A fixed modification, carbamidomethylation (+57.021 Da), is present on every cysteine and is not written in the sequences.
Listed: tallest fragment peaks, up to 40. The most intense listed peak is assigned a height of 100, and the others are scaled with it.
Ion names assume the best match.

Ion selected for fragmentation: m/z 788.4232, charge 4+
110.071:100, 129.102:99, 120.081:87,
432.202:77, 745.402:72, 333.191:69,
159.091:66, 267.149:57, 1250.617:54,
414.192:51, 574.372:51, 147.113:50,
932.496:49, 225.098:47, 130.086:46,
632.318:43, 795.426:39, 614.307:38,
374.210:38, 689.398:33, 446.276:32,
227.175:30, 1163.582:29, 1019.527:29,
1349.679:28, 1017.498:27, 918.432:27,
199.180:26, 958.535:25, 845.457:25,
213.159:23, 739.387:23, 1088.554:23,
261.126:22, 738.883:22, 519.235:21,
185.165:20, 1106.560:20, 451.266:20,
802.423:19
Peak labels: immonium H = 110.071, y1-H2O = 129.102, immonium F = 120.081, b3 = 432.202, b6 = 745.402, y2 = 333.191, immonium W = 159.091, a2 = 267.149, y11 = 1250.617, b3-H2O = 414.192, y4 = 574.372, y1 = 147.113, y7 = 932.496, int(HS) = 225.098, y1-NH3 = 130.086, b5 = 632.318, b14 2+ = 795.426, b5-H2O = 614.307, int(M[Oxidation]LI) = 374.210, y5 = 689.398, y3 = 446.276, int(LL) = 227.175, y10 = 1163.582, y8 = 1019.527, y12 = 1349.679, int(LL-CO) = 199.180, int(IV) = 213.159, b13 2+ M+1 = 739.387, b10 = 1088.554, int(M[Oxidation]L) = 261.126, b13 2+ = 738.883, b4 = 519.235, int(IV-CO) = 185.165, y9 = 1106.560, int(HSLL) = 451.266, b7 = 802.423
Suggested sequence: FFHSLLGTNAKM[Oxidation]LIIVVSGSSGWDKLWK
ID confidence: secure, 99%
Runners-up: none in contention
Modifications: oxidation on M12; Error: -3.1 ppm; Share of listed intensity explained: 94%; Cleavages seen: 19 of 27; Protein match: Histamine N-methyltransferase (HNMT, P50135); Residues: 157-184; Organism: Homo sapiens; Precursor neutral mass: 3149.664 Da

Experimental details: The biological material was derived from Homo sapiens. Enzyme: trypsin. Fragmentation was carried out by HCD.